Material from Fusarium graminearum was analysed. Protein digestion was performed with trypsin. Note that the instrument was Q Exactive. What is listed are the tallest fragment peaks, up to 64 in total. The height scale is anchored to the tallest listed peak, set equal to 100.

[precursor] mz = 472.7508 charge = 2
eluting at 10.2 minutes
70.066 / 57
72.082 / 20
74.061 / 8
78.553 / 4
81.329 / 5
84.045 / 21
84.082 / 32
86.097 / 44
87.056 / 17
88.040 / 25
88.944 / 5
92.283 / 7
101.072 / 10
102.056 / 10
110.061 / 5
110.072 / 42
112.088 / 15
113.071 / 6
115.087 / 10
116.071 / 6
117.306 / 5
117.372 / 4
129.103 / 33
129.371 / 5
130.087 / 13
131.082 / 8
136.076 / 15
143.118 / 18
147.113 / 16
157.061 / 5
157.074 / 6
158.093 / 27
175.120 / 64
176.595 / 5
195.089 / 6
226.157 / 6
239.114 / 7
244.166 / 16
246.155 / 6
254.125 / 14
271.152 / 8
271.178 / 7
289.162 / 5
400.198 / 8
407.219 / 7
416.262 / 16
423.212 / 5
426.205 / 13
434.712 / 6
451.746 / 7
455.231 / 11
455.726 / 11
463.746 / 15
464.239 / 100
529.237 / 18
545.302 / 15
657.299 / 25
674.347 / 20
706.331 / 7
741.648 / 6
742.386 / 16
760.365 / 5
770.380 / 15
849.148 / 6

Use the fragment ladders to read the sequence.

For the precursor at m/z 472.7508 in charge state 2+, the neutral mass is 943.487 Da.

y series read C-terminus first; origin at water plus a proton (19.018):
y1 175.120: +156.102 = R
y3 416.262: +241.142 = a gap (could be L/I + Q, in either order)
y4 545.302: +129.040 = E
y5 674.347: +129.045 = E
Taking the last y ion from MH+ leaves 270.15 = a gap (could be N + R, in either order)

b ladder, read from the N-terminal end, beginning with a proton (1.007):
b2 271.152: +270.145 = a gap (could be N + R, in either order)
b3 400.198: +129.046 = E
b4 529.237: +129.039 = E
b5 657.299: +128.062 = Q
b6 770.380: +113.081 = L/I
Last b ion to whole peptide (MH+, less water): 156.10 = R

Result: <270.145>EEQLR, incomplete where a mass is shown. L is written for L/I.

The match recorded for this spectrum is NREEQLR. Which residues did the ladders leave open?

The gap of 270.145 is NR, calculated 270.144.
Its calculated mass is 943.484 Da, and the precursor gives 943.487.

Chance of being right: 98%
Assignments: 84.045 imm(E-H2O); 86.097 imm(L/I); 87.056 a1; 101.072 imm(Q); 102.056 imm(E); 112.088 imm(R-NH3); 158.093 y1-NH3; 175.120 y1; 254.125 b2-NH3; 271.152 b2; 271.178 y2-NH3; 400.198 b3; 407.219 y6-NH3++; 416.262 y3; 463.746 precursor-H2O++; 464.239 precursor-NH3++; 529.237 b4; 545.302 y4; 657.299 b5; 674.347 y5; 742.386 a6; 770.380 b6